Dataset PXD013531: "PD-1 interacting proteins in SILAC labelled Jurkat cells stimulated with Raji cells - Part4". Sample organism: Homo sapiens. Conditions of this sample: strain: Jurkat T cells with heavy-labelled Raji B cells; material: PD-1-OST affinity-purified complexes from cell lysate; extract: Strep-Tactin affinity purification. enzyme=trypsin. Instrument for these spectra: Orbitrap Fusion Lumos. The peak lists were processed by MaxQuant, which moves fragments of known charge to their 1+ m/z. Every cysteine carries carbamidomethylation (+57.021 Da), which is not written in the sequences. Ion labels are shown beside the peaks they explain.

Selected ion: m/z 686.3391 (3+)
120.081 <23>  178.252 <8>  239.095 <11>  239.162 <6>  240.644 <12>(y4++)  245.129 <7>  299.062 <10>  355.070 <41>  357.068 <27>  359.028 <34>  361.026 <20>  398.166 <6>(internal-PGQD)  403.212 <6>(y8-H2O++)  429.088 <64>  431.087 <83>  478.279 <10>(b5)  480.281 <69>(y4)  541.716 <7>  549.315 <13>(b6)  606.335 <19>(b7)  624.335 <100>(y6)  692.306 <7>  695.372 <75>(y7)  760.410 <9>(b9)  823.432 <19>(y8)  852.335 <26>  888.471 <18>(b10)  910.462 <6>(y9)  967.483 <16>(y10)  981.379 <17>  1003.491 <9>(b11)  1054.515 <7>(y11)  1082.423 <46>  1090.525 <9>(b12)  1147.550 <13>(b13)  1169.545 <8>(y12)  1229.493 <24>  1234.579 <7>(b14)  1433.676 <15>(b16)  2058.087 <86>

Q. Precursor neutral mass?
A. 2055.995 Da, found by subtracting 1.00728 from the m/z and multiplying the difference by 3.

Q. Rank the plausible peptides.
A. GLVHAAGPGQDSGSQAGSPPTR(+10)
How sure: firm

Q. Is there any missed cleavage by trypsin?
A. None were missed.

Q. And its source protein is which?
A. Mitochondrial potassium channel (CCDC51, Q96ER9), residues 271 to 292.